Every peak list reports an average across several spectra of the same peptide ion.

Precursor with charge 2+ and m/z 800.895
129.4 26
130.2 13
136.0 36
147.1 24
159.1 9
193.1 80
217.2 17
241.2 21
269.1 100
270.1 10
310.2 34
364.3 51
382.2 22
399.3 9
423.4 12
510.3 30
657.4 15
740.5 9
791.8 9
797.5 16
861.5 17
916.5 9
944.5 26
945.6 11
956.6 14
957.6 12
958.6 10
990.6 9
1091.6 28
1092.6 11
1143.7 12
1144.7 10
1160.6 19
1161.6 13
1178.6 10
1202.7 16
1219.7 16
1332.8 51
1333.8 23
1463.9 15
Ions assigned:
147.1	y1
310.2	y2
423.4	y3
657.4	y5
861.5	y7
990.6	y8
1219.7	y10
1332.8	y11
1463.9	y12
269.1	b2
382.2	b3
740.5	b6
797.5	b7
399.3	b7++
944.5	b8
1178.6	b10
1202.7	y10-NH3
364.3	b3-H2O
1160.6	b10-H2O
241.2	a2
916.5	a8
510.3	b4 or y4
1091.6	y9 or b9
791.8	precursor-H2O++
136.0	immonium Y
945.6	b8 isotope
1161.6	b10-H2O isotope
1333.8	y11 isotope
Hits:
  HMIQTEGFFSLYK: 99%
Mods: none; Theoretical neutral mass: 1599.7755 Da; Matched intensity: 74%; Order not shown by the fragments: Q4-T5, F9-S10

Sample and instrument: The biological material was derived from Zea mays. The peptide ions were fragmented by HCD. Fragment masses are of low resolution, good to about 0.5 m/z.